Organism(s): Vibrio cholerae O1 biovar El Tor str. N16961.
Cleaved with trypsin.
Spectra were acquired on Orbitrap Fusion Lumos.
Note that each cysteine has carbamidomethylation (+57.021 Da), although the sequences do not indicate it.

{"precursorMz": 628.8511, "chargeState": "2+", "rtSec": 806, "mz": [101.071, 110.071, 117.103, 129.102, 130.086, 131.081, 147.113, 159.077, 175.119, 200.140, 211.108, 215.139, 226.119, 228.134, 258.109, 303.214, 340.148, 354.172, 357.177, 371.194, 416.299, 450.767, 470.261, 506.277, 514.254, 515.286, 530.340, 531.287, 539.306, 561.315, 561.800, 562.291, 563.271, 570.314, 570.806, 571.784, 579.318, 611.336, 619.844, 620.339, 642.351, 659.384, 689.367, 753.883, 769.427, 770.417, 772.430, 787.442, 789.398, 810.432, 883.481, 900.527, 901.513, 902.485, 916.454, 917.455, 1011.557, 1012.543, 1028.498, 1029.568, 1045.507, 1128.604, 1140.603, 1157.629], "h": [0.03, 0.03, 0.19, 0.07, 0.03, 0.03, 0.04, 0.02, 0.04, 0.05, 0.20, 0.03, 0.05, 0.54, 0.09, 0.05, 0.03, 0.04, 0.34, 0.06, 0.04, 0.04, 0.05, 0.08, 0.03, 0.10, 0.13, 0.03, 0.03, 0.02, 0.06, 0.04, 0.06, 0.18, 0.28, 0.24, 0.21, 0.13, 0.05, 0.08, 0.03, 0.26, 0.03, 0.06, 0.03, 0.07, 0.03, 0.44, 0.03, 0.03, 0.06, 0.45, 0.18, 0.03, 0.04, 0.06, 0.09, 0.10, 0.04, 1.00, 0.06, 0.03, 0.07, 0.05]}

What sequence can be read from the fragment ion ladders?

The precursor ion (m/z 628.8511, charge 2+) has a neutral mass of 1255.688 Da.

y series from the C-terminal end, starting value H2O + H+ (19.018):
y1 147.113: +128.095 = K
y2 303.214: +156.101 = R
y3 416.299: +113.085 = L/I
y4 530.340: +114.041 = N
y5 659.384: +129.044 = E
y6 787.442: +128.058 = Q
y7 900.527: +113.085 = L/I
y8 1029.568: +129.041 = E
y9 1157.629: +128.061 = Q
MH+ - last y ion: 99.07 = V

b series | from N-terminus | start H+ (1.007):
b2 228.134: +227.127 = tentatively A + R, or L/I + N, or Q + V, order unknown
b3 357.177: +129.043 = E
b4 470.261: +113.084 = L/I

So the match is VQELQENLRK, and its mass works out to 1255.688 Da. These steps cannot tell L from I.

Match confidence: firm
Assignments:
1029.568 → y8
228.134 → b2
900.527 → y7
787.442 → y6
357.177 → b3
570.806 → y9-NH3²⁺
659.384 → y5
579.318 → y9²⁺
211.108 → b2-NH3
570.314 → y9-H2O²⁺
530.340 → y4
1012.543 → y8-NH3
515.286 → y8²⁺
258.109 → internal QE
1011.557 → y8-H2O
620.339 → parent-NH3²⁺
1140.603 → y9-NH3
770.417 → y6-NH3
129.102 → y1-H2O
371.194 → internal QEL
470.261 → b4
1157.629 → y9
200.140 → a2
303.214 → y2
619.844 → parent-H2O²⁺
450.767 → y7²⁺
147.113 → y1
416.299 → y3
642.351 → y5-NH3
101.071 → imm. Q
340.148 → b3-NH3
130.086 → y1-NH3
769.427 → y6-H2O